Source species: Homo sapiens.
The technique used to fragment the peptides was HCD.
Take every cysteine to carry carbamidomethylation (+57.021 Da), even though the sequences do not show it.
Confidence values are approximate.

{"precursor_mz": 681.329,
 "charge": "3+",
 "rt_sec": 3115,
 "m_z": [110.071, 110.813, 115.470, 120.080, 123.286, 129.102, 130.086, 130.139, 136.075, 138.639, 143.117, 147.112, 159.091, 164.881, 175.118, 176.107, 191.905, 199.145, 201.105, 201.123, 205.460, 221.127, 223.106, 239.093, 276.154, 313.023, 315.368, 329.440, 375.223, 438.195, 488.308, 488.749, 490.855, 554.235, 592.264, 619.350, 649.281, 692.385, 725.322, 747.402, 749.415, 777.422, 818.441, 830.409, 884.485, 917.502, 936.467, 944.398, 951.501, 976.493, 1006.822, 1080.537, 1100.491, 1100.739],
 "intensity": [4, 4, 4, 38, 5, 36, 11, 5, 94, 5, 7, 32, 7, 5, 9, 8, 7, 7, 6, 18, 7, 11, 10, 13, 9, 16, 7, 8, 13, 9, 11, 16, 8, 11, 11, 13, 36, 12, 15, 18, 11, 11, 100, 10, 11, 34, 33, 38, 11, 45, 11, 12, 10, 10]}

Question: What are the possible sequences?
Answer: PTEYTGPESYVAQMIVEK (confidence 99%)

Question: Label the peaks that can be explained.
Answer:
* 147.112 = y1
* 276.154 = y2
* 375.223 = y3
* 488.308 = y4
* 619.350 = y5
* 747.402 = y6
* 818.441 = y7
* 917.502 = y8
* 592.264 = b5
* 649.281 = b6
* 129.102 = y1-H2O
* 130.086 = y1-NH3
* 944.398 = b9-H2O
* 136.075 = immonium Y

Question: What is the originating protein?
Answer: Inositol 1,4,5-trisphosphate-gated calcium channel ITPR2 (ITPR2, Q14571), residues 2604 to 2621.

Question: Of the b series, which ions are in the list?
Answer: b5 and b6.

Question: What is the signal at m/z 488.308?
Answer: m/z 488.308: y4, the last 4 residues (IVEK), charge 1+.

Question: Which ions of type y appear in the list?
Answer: y1, y2, y3, y4, y5, y6, y7 and y8.